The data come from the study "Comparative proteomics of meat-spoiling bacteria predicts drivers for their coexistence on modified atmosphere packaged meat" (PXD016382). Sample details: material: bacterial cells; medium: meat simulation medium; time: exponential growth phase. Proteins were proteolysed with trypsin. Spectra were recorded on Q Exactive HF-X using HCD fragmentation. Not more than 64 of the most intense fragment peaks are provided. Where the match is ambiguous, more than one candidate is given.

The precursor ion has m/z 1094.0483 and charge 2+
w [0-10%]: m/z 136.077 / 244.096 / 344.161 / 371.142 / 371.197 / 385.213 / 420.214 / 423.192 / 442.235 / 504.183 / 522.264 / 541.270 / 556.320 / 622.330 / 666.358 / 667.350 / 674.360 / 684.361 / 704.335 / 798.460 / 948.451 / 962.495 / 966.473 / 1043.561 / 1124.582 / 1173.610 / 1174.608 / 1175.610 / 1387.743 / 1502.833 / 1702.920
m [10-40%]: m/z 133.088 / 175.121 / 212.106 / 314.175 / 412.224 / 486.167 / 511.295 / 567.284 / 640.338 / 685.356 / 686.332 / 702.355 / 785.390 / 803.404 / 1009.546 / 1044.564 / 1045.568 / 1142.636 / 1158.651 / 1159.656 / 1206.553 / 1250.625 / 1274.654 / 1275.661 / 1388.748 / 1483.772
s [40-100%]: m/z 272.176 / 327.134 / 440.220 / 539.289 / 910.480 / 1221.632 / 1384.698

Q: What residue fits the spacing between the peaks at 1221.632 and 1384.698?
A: They sit 163.066 apart, and that matches tyrosine (Y) (residue mass 163.063).

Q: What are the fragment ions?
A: 420.214 [y(4)], 567.284 [y(5) +F], 666.358 [y(6) +V], 910.480 [y(8) +PF], 1009.546 [y(9) +V], 1124.582 [y(10) +D], 1221.632 [y(11) +P], 1384.698 [y(12) +Y], 1483.772 [y(13) +V], 704.335 [b(6)], 803.404 [b(7) +V], 966.473 [b(8) +Y], 785.390 [b(7)-H2O], 948.451 [b(8)-H2O], 327.134 [internal-PND], 440.220 [internal-PNDL], 442.235 [internal-NDLV], 539.289 [internal-PNDLV], 702.355 [internal-PNDLVY], 136.077 [imm Y]

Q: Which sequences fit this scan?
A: YTPNDLVYPDVPFVFGSEK
Certainty: confident

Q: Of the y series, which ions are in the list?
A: y4, y5, y6, y8, y9, y10, y11, y12 and y13.

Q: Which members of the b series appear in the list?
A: b6, b7 and b8.

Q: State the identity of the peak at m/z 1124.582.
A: For m/z 1124.582, the assignment is y(10): the last 10 residues (DVPFVFGSEK), charge 1+.

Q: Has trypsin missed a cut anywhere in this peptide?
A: No site was missed.